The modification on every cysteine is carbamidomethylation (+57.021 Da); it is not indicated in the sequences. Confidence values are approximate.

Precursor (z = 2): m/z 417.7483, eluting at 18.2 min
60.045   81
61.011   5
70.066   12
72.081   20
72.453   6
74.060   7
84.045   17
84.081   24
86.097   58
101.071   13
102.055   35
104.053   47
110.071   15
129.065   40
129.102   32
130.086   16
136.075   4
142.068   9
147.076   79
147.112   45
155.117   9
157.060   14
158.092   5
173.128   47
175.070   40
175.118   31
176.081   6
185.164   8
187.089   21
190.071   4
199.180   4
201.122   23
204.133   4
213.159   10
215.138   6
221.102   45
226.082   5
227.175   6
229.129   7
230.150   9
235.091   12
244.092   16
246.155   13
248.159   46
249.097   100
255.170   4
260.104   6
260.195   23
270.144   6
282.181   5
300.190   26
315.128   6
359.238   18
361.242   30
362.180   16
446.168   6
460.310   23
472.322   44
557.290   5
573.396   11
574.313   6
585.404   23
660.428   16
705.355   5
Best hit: SSSLVLTK (0.99)
PTMs: none; Elemental formula: C36H67N9O13; Calculated mass: 833.4858 Da; Mass error: -4.5 ppm; Matched intensity: 45%; Bond coverage: 6 of 7; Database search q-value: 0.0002; From protein: Peptidase C14 caspase domain-containing protein (NITMOv2_3684, A0A0K2GGK9); Location: 613-620; Protein's organism: Nitrospira moscoviensis; Observed mass: 833.482 Da; Order taken from the database: none
Assigned peaks:
a1	60.045
immonium V	72.081
immonium T	74.060
immonium K-NH3	84.081
immonium L/I	86.097
y1-H2O	129.102
y1-NH3	130.086
a2	147.076
y1	147.112
b2-H2O	157.060
b2	175.070
y2-H2O	230.150
b3-H2O	244.092
y2	248.159
internal SLV-H2O	282.181
internal SLV	300.190
y3	361.242
y4	460.310
y5	573.396
y6	660.428

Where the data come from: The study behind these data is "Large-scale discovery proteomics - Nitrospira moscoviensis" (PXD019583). Source organism: Nitrospira moscoviensis. Sample details: run type: fraction series; strain: M-1; genome: NZ_CP011801.1; material: cells; medium: NOB mineral salts medium with nitrite; setting: membrane bioreactor, steady state; extract: soluble protein fraction, high pH reversed-phase fractionated; fraction: high pH fraction 3. The digestion used trypsin. The measurements were made on Q Exactive.